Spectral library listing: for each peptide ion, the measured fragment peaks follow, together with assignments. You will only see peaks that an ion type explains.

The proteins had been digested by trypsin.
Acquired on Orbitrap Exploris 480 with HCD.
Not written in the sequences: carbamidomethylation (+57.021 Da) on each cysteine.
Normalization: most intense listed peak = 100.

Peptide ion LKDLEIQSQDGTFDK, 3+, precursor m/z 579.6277
262.139	21	y2
329.221	17	a3
357.216	28	b3
358.162	27	internal-DLE
409.207	23	y3
464.268	8	b8++
470.295	10	b4
471.243	13	internal-DLEI
486.259	17	internal-KDLE
504.219	19	y9-H2O++
504.727	12	y9-NH3++
567.277	54	y5
599.341	70	b5
664.296	8	y6-H2O
682.302	82	y6
712.424	42	b6
738.387	10	b13++
793.336	25	y7-NH3
810.367	20	y7
840.479	13	b7
879.383	10	y8-H2O
880.392	10	y8-H2O 13C
897.394	100	y8
1008.434	20	y9-NH3
1025.461	9	y9
Match confidence: firm, 99%

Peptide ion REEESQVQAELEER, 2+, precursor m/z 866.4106
269.124	5	b2-NH3
304.161	43	y2
415.195	8	b3
529.253	8	b9++
544.233	17	b4
546.285	19	y4
759.323	5	b6
857.406	26	precursor-H2O++
857.900	100	precursor-NH3++
874.425	5	y7
986.453	10	b8
1101.562	5	y9
1186.513	17	b10
1188.585	12	y10
1317.629	10	y11
1428.681	36	b12
1429.650	22	y12-NH3
1557.689	18	b13
1575.691	8	y13
Match confidence: firm, 99%

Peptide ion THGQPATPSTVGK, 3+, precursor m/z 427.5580
261.127	29	b5++
270.144	12	internal-PAT
294.672	27	y6++
296.645	23	b6++
347.171	12	b7++
404.250	15	y4
420.230	16	y9-H2O++
421.554	31	precursor-H2O+++
424.195	100	b4
491.286	24	y5
588.339	79	y6
592.285	22	b6
689.384	33	y7
Match confidence: firm, 99%

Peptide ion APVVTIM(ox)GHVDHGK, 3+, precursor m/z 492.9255
268.166	25	b3
296.198	23	internal-PVV
341.191	35	y3
448.704	18	y8++
456.222	15	y4
469.246	100	y13+++
505.248	31	y9++
523.773	21	y10-CH4SO++
555.773	66	y10++
559.784	31	b11-H2O++
596.304	17	y11-H2O++
605.307	90	y11++
646.331	37	y12-NH3++
654.842	47	y12++
655.339	47	y12++ 13C
749.367	36	y7
832.410	17	y8-CH4SO
896.407	29	y8
1110.546	14	y10
Match confidence: firm, 99%

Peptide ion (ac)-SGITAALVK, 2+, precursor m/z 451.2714
256.165	6	internal-AAL
300.155	5	b3
343.197	2	internal-GITA
349.235	3	y7-H2O++
355.234	2	internal-AALV
357.214	21	internal-ITAA
358.235	5	y7++
359.266	8	y3
383.193	5	b4-H2O
401.203	4	b4
430.302	10	y4
454.231	2	b5-H2O
472.241	4	b5
501.339	37	y5
602.387	100	y6
697.461	2	y7-H2O
715.470	42	y7
Match confidence: firm, 99%